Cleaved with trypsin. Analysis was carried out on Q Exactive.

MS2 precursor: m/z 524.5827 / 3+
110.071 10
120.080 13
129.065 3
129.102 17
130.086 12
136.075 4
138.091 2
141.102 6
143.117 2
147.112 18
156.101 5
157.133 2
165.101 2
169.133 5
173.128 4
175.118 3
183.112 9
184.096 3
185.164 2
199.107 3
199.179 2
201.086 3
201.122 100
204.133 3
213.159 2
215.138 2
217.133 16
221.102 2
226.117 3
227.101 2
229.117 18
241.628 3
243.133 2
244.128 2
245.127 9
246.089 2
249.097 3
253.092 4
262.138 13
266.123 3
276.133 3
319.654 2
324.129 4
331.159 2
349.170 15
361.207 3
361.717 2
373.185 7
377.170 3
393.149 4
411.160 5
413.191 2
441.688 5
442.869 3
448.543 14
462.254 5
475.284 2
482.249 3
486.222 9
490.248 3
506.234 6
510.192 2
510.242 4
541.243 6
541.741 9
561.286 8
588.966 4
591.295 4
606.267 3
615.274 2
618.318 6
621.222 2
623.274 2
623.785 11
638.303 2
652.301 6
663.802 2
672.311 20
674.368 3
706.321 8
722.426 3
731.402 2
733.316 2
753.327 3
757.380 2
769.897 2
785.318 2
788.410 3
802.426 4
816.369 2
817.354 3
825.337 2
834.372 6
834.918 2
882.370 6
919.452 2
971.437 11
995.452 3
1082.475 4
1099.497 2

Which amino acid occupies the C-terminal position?
Lysine (K)

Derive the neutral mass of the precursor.
By the relation M = (m/z − 1.00728) × 3, M is 1570.726 Da.

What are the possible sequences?
DLPFQHQDEISDK
Conf.: 99%

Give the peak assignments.
110.071 H immonium | 120.080 F immonium | 129.102 y1-H2O | 130.086 y1-NH3 | 147.112 y1 | 201.122 a2 | 215.138 int(EI-CO) | 217.133 int(PF-CO) | 229.117 b2 | 243.133 int(EI) | 244.128 y2-H2O | 245.127 int(PF) | 262.138 y2 | 266.123 int(QH) | 276.133 int(FQ) | 331.159 y3-H2O | 349.170 y3 | 373.185 int(PFQ) | 413.191 int(FQH) | 448.543 y11³⁺ | 462.254 y4 | 486.222 y8²⁺ | 510.192 int(HQDE) | 510.242 int(PFQH) | 541.243 y9-H2O²⁺ | 541.741 y9-NH3²⁺ | 591.295 y5 | 615.274 y10-NH3²⁺ | 623.785 y10²⁺ | 638.303 int(PFQHQ) | 663.802 y11-NH3²⁺ | 672.311 y11²⁺ | 706.321 y6 | 753.327 int(PFQHQD) | 816.369 y7-H2O | 817.354 y7-NH3 | 834.372 y7 | 971.437 y8 | 1082.475 y9-NH3 | 1099.497 y9